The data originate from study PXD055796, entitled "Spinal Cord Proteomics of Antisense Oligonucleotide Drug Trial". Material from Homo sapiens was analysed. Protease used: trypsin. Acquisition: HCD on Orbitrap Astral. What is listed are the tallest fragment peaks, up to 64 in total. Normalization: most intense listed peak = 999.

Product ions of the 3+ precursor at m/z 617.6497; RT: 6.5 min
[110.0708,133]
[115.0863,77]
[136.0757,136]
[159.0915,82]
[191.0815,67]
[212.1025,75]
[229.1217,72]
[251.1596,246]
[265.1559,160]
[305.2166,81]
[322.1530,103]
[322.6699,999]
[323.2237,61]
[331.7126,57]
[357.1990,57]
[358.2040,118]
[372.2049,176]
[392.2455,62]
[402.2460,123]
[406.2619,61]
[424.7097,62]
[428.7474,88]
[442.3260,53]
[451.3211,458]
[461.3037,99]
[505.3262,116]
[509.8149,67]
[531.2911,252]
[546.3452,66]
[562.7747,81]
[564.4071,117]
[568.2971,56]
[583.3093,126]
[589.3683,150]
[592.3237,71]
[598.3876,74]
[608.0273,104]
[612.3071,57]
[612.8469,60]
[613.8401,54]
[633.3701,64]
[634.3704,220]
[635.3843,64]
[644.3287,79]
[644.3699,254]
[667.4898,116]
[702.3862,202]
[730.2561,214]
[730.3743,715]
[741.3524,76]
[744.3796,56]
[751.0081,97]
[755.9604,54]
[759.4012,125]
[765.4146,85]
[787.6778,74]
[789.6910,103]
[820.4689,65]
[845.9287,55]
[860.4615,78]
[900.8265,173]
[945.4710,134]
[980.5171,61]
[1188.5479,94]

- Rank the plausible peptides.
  {"[TMTpro]-SHDVYWDIEGAVR": "very strong, 99%"}

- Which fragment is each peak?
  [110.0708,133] imm H
[115.0863,77] unknown
[136.0757,136] imm Y
[159.0915,82] imm W
[191.0815,67] unknown
[212.1025,75] unknown
[229.1217,72] unknown
[251.1596,246] unknown
[265.1559,160] b2++
[305.2166,81] whole tag
[322.1530,103] unknown
[322.6699,999] b3++
[323.2237,61] unknown
[331.7126,57] unknown
[357.1990,57] unknown
[358.2040,118] unknown
[372.2049,176] b4++
[392.2455,62] b1
[402.2460,123] y4
[406.2619,61] unknown
[424.7097,62] unknown
[428.7474,88] unknown
[442.3260,53] unknown
[451.3211,458] unknown
[461.3037,99] unknown
[505.3262,116] unknown
[509.8149,67] unknown
[531.2911,252] y5
[546.3452,66] unknown
[562.7747,81] unknown
[564.4071,117] unknown
[568.2971,56] unknown
[583.3093,126] unknown
[589.3683,150] unknown
[592.3237,71] unknown
[598.3876,74] unknown
[608.0273,104] unknown
[612.3071,57] unknown
[612.8469,60] unknown
[613.8401,54] unknown
[633.3701,64] unknown
[634.3704,220] unknown
[635.3843,64] unknown
[644.3287,79] b3
[644.3699,254] y6
[667.4898,116] unknown
[702.3862,202] unknown
[730.2561,214] unknown
[730.3743,715] unknown
[741.3524,76] unknown
[744.3796,56] unknown
[751.0081,97] unknown
[755.9604,54] unknown
[759.4012,125] y7
[765.4146,85] unknown
[787.6778,74] unknown
[789.6910,103] unknown
[820.4689,65] unknown
[845.9287,55] unknown
[860.4615,78] unknown
[900.8265,173] unknown
[945.4710,134] y8
[980.5171,61] unknown
[1188.5479,94] unknown

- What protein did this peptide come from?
  GPI-anchor transamidase component PIGS (PIGS, Q96S52), residues 240 to 252.